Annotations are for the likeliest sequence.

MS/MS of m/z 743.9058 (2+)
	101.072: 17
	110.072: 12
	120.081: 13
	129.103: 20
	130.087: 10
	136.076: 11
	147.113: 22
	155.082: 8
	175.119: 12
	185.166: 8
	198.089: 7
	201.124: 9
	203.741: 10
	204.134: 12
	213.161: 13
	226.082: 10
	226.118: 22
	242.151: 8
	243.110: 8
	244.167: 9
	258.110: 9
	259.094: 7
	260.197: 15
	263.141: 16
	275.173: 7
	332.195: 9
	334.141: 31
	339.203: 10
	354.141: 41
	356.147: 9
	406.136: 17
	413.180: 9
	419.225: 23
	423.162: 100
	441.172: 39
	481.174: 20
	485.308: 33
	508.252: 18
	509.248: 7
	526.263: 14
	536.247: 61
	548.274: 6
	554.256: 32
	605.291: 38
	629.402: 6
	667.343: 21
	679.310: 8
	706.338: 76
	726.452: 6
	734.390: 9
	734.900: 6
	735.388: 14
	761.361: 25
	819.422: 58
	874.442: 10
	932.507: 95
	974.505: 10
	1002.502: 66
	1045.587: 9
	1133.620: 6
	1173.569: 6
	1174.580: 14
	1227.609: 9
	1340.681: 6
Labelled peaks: 147.113 = y1 +K | 260.197 = y2 +L | 485.308 = y4 +PQ | 726.452 = y6 +LQ | 761.361 = b6 | 874.442 = b7 +L | 1002.502 = b8 +Q | 1227.609 = b10 +PQ | 129.103 = y1-H2O | 130.087 = y1-NH3 | 974.505 = a8 | 734.900 = parent-H2O++ | 735.388 = parent-NH3++ | 101.072 = Q immonium
Peptide call: RW[Trp->Kynurenin]EVADLQPQLK
Match confidence: very weak, 35%
Other contenders: anything else (moderate, 65%)
Neutral mass: 1485.797 Da

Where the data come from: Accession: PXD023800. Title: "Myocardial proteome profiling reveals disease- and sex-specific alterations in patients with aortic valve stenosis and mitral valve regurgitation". Organism of origin: Homo sapiens. Recorded for this sample: run type: pooled QC; method: Q Exactive HF-X, label-free data-dependent acquisition, unfractionated. The digesting enzyme was trypsin. Fragmented using HCD.